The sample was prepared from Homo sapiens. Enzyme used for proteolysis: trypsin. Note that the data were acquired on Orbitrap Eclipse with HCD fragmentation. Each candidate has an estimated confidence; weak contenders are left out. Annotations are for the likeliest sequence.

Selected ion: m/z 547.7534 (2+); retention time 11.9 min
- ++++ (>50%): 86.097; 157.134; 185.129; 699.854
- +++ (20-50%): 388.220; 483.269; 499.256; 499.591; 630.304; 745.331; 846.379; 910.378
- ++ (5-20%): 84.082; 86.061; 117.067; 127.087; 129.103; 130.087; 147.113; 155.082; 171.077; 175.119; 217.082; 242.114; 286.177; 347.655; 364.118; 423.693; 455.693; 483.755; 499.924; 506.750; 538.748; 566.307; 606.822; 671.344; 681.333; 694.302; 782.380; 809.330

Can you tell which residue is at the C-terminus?
Arginine (R)

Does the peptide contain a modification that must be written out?
Yes, the peptide is modified: oxidation on M5 and oxidation on M8.

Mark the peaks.
175.119 = y1 +R, 694.302 = y5, 347.655 = y5 2+, 809.330 = y6 +D, 910.378 = y7 +T, 455.693 = y7 2+, 185.129 = b2 +AL, 286.177 = b3 +T, 483.269 = y4-CH4SO, 630.304 = y5-CH4SO, 745.331 = y6-CH4SO, 846.379 = y7-CH4SO, 423.693 = y7-CH4SO 2+, 157.134 = a2, 538.748 = precursor-H2O 2+, 364.118 = int TDM(+15.99), 86.097 = Imm-L/I

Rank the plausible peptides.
{"ALTDM(+15.99)PQM(+15.99)R": 0.99}

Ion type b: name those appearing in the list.
b2 and b3.